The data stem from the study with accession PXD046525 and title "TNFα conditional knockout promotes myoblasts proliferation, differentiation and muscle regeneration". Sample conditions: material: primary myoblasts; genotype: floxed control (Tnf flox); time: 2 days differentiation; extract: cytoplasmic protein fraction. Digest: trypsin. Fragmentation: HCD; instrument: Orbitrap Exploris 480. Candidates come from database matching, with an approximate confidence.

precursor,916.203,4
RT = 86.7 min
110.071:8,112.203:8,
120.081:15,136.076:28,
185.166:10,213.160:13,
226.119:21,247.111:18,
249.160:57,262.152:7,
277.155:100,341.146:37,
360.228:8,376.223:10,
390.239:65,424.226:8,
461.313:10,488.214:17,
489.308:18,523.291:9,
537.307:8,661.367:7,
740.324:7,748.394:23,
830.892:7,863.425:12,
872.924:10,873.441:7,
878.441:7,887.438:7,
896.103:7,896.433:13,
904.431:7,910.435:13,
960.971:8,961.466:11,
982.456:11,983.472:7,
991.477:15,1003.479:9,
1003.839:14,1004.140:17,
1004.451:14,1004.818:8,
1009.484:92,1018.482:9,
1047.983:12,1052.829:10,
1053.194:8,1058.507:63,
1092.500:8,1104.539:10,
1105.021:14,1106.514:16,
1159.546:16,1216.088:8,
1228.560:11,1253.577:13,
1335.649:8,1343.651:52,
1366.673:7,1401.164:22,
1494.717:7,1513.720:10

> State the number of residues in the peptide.
Residues: 32.

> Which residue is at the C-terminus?
Arginine, i.e. R.

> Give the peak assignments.
262.152 y2, 661.367 y6, 748.394 y7, 863.425 y8, 991.477 y9, 1106.514 y10, 1253.577 y11, 1366.673 y12, 1494.717 y13, 1058.507 y18++, 1159.546 y20++, 1216.088 y21++, 1343.651 y24++, 896.103 y24+++, 1401.164 y25++, 1513.720 y27++, 1009.484 y27+++, 277.155 b2, 390.239 b3, 489.308 b4, 249.160 a2, 461.313 a4, 185.166 int. LV-CO, 213.160 int. LV, 226.119 int. PQ, 341.146 int. PQD, 360.228 int. LVF, 376.223 int. YLV, 488.214 int. FPQD, 523.291 int. YLVF, 110.071 imm. H, 120.081 imm. F, 136.076 imm. Y, 896.433 y24+++ isotope

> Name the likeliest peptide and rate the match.
LYLVFPQDPSALSDSFHHLQLFDQDSSNVVSR
Chance of being right: 99%